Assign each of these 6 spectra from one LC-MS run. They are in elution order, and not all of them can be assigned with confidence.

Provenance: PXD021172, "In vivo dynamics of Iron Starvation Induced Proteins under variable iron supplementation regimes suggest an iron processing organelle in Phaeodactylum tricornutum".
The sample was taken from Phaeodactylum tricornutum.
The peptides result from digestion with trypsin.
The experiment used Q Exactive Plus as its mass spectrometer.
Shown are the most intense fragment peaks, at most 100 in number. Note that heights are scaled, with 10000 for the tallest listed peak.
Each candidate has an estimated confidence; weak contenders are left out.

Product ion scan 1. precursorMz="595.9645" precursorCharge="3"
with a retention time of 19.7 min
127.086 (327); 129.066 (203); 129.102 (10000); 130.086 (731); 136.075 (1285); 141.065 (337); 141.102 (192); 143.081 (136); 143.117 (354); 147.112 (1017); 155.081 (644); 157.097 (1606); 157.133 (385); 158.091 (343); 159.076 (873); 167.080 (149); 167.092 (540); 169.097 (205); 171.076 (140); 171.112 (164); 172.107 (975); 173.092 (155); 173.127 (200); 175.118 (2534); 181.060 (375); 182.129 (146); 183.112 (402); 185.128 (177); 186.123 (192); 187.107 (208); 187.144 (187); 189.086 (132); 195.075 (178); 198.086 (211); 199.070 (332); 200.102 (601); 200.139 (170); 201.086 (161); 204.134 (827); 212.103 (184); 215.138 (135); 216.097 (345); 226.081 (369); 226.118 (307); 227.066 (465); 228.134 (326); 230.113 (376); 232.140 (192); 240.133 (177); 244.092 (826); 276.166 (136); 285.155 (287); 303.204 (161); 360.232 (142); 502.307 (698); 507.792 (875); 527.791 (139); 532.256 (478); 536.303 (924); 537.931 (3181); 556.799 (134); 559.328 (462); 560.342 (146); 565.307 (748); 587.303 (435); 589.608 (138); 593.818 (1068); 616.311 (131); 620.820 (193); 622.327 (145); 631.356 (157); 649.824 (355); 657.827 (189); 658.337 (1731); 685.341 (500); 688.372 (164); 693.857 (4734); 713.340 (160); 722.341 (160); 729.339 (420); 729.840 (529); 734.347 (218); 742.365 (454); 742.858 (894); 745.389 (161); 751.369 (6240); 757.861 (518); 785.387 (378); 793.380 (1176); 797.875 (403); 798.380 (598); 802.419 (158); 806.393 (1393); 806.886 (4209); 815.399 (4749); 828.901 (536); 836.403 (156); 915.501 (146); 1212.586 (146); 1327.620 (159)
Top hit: GVQDAEDRLNEAQK[Carbamidomethyl]R (45%) or GVQDAEDRLNE[Carbamidomethyl]AQKR (25%)
Positional isomers that this scan does not fully resolve.
Annotation (top candidate):
129.102 → a2+
157.097 → b2+
158.091 → y1-NH3+
172.107 → y2-NH3++
173.092 → AE-CO internal
175.118 → y1+
200.102 → AQ internal
200.139 → VQ-CO internal
201.086 → AE internal
216.097 → QD-CO internal
228.134 → VQ internal
244.092 → QD internal
285.155 → b3+
360.232 → y2+
527.791 → y8-NH3++
536.303 → y8++
559.328 → y4+
593.818 → y9++
649.824 → y10-NH3++
658.337 → y10++
685.341 → y11-NH3++
688.372 → y5+
693.857 → y11++
742.365 → y12-H2O++
742.858 → y12-NH3++
751.369 → y12++
785.387 → y6-NH3+
797.875 → b14-NH3++
798.380 → b14-NH3++ isotope
802.419 → y6+
806.393 → b14++
806.886 → y13-NH3++
815.399 → y13++
915.501 → y7+

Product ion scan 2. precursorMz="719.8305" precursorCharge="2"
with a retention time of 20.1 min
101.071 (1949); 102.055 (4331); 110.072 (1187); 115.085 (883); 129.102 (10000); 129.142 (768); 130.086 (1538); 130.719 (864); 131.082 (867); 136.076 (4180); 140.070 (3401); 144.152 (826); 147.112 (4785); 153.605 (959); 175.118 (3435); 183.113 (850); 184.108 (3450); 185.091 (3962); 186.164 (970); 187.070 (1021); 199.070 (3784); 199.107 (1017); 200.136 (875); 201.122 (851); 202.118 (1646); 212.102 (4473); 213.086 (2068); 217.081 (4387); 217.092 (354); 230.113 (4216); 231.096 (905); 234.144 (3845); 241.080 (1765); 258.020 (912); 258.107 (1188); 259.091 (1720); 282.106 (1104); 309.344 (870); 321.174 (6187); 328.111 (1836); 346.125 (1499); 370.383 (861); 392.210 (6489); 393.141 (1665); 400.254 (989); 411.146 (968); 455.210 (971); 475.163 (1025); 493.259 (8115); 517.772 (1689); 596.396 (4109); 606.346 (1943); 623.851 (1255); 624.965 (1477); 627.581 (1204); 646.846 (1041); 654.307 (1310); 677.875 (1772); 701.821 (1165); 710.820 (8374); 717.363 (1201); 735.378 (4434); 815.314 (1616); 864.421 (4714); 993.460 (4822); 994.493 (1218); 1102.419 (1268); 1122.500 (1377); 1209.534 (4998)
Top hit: no reliable match

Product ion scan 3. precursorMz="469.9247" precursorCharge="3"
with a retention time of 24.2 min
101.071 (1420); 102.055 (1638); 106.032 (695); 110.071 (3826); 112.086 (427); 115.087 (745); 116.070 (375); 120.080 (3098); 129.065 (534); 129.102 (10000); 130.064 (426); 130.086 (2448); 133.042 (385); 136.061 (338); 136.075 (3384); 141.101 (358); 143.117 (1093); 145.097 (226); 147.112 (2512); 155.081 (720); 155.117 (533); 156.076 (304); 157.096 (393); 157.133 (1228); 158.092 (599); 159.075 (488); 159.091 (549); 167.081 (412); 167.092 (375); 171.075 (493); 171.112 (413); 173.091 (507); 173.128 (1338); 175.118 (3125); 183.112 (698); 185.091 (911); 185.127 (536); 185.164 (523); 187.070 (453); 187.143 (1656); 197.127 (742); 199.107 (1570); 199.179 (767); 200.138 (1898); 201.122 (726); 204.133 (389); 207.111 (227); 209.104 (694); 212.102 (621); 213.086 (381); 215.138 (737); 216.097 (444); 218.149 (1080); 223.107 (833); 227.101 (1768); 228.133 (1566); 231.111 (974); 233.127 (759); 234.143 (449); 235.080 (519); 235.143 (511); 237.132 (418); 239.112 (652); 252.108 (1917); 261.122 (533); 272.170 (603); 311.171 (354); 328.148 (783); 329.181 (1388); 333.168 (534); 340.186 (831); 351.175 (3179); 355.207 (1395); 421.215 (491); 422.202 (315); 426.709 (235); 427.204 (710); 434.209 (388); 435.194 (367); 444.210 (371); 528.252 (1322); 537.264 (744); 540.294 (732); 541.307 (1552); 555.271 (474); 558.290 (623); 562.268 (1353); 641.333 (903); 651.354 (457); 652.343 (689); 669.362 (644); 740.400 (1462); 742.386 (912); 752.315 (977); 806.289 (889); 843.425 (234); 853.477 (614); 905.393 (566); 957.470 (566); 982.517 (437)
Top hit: [Carbamidomethyl]-VATPEIAQSVHAK (85%)
Annotation:
101.071 → Imm-Q
102.055 → Imm-E
110.071 → Imm-H
129.102 → a1+
130.086 → y1-NH3+
147.112 → y1+
157.096 → b1+
200.138 → a2+
201.122 → y2-NH3+
218.149 → y2+
228.133 → b2+
311.171 → b3-H2O+
328.148 → TPE internal
329.181 → b3+
340.186 → PEI internal
355.207 → y3+
537.264 → b5-H2O+
540.294 → y10++
541.307 → y5+
555.271 → b5+
651.354 → y6-H2O+
652.343 → y6-NH3+
669.362 → y6+
740.400 → y7+
853.477 → y8+
982.517 → y9+

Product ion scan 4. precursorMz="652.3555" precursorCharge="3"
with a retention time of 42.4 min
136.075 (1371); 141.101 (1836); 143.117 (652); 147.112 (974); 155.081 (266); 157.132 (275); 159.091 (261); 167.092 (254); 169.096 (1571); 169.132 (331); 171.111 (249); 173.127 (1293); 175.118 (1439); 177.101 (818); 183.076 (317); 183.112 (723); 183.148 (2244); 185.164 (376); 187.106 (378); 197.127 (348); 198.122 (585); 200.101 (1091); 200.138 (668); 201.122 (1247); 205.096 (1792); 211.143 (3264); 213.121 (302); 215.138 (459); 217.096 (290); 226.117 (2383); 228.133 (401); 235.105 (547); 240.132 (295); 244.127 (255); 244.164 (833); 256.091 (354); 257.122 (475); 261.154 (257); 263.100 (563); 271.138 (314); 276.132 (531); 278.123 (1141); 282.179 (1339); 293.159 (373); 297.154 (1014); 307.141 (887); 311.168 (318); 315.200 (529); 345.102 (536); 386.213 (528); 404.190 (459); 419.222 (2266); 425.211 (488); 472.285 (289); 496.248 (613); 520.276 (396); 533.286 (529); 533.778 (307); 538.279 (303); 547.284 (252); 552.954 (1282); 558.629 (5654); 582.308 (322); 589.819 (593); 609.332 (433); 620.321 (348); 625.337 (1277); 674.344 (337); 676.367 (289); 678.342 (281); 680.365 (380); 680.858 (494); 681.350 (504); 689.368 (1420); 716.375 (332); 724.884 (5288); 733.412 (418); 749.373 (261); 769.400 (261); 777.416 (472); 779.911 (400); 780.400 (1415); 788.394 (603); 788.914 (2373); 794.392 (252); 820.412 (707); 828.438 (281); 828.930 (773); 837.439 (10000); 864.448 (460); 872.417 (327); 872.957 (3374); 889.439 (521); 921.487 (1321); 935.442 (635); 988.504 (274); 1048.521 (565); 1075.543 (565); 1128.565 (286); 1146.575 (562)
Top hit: LPAPQAQAIIDAAH[Oxidation]RPNR (70%)
Annotation:
141.101 → PA-CO internal
169.096 → PA internal
175.118 → y1+
183.148 → a2+
198.122 → PQ-CO internal
200.101 → QA internal
211.143 → b2+
226.117 → PQ internal
271.138 → AQA internal
282.179 → b3+
297.154 → APQ internal
386.213 → y3+
419.222 → y7++
425.211 → PQAQ internal
496.248 → PQAQA internal
558.629 → y15+++
582.308 → y16+++
589.819 → y10++
609.332 → PQAQAI internal
625.337 → y11++
678.342 → y5-NH3+
680.365 → y12-H2O++
680.858 → y12-NH3++
689.368 → y12++
716.375 → y13-NH3++
724.884 → y13++
749.373 → y6-NH3+
777.416 → b8+
779.911 → y14-H2O++
780.400 → y14-NH3++
788.914 → y14++
820.412 → y7-NH3+
828.438 → y15-H2O++
828.930 → y15-NH3++
837.439 → y7+
864.448 → y16-NH3++
872.957 → y16++
921.487 → y17++
935.442 → y8-NH3+
1048.521 → y9-NH3+

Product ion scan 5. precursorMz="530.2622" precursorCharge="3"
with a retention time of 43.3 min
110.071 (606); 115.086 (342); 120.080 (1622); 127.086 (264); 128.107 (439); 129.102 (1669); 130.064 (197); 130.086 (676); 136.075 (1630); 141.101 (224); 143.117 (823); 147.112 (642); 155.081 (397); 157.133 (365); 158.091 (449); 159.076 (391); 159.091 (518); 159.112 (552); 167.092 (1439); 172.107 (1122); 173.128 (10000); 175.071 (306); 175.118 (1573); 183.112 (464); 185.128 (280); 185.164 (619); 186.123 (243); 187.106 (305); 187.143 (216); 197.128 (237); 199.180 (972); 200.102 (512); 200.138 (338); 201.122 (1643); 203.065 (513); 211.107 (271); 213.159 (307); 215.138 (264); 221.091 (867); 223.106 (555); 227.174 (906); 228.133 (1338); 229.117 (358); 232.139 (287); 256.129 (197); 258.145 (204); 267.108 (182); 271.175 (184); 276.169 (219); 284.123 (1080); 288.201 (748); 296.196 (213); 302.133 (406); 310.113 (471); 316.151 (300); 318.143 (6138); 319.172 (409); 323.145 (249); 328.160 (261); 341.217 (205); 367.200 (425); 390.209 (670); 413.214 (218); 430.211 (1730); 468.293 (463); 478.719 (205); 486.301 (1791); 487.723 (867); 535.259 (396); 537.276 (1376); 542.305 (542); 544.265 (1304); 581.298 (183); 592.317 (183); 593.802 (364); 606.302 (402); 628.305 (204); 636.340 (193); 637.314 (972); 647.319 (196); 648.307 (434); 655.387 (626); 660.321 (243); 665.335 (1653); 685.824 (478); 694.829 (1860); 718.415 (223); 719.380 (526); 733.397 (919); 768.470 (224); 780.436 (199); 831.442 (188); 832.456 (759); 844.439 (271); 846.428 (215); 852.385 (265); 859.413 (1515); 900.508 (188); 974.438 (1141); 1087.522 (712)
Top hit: SLDSVLDH[Carbamidomethyl]QFASGR (90%)
Annotation:
110.071 → Imm-H
120.080 → Imm-F
158.091 → y1-NH3+
159.076 → AS internal
159.112 → SV-CO internal
173.128 → a2+
175.071 → DS-CO internal
175.118 → y1+
183.112 → b2-H2O+
185.164 → VL-CO internal
187.106 → SV internal
201.122 → b2+
203.065 → DS internal
213.159 → VL internal
229.117 → LD internal
232.139 → y2+
284.123 → DSV-H2O internal
302.133 → DSV internal
310.113 → DH[Carbamidomethyl] internal
316.151 → b3+
319.172 → y3+
323.145 → H[Carbamidomethyl]Q internal
390.209 → y4+
430.211 → y7++
478.719 → y8-H2O++
487.723 → y8++
535.259 → y9-H2O++
537.276 → y5+
544.265 → y9++
593.802 → y10++
628.305 → y11-H2O++
637.314 → y11++
647.319 → y6-H2O+
648.307 → y6-NH3+
665.335 → y6+
685.824 → y12-H2O++
694.829 → y12++
859.413 → y7+
974.438 → y8+
1087.522 → y9+

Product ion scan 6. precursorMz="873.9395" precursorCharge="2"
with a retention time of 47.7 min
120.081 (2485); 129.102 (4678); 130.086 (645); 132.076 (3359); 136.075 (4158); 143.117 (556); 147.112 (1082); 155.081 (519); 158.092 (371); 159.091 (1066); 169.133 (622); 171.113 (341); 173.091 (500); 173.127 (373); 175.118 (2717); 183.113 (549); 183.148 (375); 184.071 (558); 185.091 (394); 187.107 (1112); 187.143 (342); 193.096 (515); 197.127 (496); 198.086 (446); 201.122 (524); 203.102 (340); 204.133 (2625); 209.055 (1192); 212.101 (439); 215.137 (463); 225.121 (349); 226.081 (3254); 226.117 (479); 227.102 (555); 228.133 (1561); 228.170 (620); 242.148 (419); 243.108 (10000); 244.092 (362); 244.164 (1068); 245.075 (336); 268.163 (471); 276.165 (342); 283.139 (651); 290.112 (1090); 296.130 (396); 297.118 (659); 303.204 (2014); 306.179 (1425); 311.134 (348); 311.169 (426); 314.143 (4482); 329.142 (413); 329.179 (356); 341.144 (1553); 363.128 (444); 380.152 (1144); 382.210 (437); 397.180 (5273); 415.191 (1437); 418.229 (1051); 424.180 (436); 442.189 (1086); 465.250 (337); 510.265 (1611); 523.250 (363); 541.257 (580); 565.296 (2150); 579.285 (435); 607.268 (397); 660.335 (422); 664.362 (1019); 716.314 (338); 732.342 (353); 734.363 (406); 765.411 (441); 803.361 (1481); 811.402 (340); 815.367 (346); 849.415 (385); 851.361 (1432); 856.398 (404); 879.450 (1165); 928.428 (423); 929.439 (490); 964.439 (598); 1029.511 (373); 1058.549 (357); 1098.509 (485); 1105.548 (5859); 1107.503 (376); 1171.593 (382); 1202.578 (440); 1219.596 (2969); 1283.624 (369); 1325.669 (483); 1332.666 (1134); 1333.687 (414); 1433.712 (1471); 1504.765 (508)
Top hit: NQATINPENTVFD[Carbamidomethyl]VK (55%) or NQATINPENTVFDVK[Carbamidomethyl] (5%)
Positional isomers that this scan does not fully resolve.
Annotation (top candidate):
120.081 → Imm-F
129.102 → y1-H2O+
130.086 → y1-NH3+
147.112 → y1+
155.081 → AT-H2O internal
173.091 → AT internal
173.127 → TV-CO internal
183.113 → TV-H2O internal
187.143 → TI-CO internal
197.127 → TI-H2O internal
201.122 → TV internal
212.101 → NP internal
215.137 → TI internal
226.081 → b2-NH3+
227.102 → PE internal
228.133 → IN internal
228.170 → y2-H2O+
243.108 → b2+
244.092 → EN internal
296.130 → b3-H2O+
297.118 → b3-NH3+
311.169 → TIN-H2O internal
314.143 → b3+
329.179 → TIN internal
341.144 → NPE internal
397.180 → b4-H2O+
415.191 → b4+
418.229 → y3+
442.189 → PENT internal
510.265 → b5-H2O+
541.257 → PENTV internal
565.296 → y4+
664.362 → y5+
765.411 → y6+
879.450 → y7+
964.439 → b9-H2O+
1105.548 → y9+
1202.578 → y10-NH3+
1219.596 → y10+
1332.666 → y11+
1433.712 → y12+
1504.765 → y13+